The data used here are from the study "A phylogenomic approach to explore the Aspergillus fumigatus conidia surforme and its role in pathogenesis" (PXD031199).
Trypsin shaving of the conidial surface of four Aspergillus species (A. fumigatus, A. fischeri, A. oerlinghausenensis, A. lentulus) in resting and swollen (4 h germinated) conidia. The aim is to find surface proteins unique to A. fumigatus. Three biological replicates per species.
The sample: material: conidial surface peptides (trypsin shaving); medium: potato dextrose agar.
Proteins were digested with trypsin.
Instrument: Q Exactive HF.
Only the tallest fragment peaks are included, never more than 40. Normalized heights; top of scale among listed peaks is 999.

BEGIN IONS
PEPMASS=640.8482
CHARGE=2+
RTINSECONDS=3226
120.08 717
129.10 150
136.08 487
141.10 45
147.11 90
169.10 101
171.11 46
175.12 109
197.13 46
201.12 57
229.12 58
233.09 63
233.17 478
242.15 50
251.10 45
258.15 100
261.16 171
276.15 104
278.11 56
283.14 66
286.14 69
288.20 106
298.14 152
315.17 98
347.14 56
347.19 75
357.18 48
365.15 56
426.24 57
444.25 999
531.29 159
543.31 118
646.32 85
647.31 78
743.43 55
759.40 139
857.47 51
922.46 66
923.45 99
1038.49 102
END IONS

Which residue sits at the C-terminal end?
K = lysine.

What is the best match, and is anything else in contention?
- LFYNSLVPAEK (prob. 99%)

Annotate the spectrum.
{"F immonium": 120.08, "y1-H2O": 129.10, "Y immonium": 136.08, "internal-PA-CO": 141.10, "y1": 147.11, "internal-PA": 169.10, "internal-VP": 197.13, "internal-SL": 201.12, "a2": 233.17, "y2-H2O": 258.15, "b2": 261.16, "y2": 276.15, "internal-YN": 278.11, "internal-PAE": 298.14, "internal-NSL": 315.17, "internal-YNS-H2O": 347.14, "y3": 347.19, "internal-YNS": 365.15, "y4-H2O": 426.24, "y4": 444.25, "y5": 543.31, "y7": 743.43, "y8": 857.47}

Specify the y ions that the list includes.
y1, y2, y3, y4, y5, y7 and y8.

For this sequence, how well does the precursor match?
The theoretical value, m/z 640.8479, yields a relative error of +0.5 ppm.

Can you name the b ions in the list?
b2.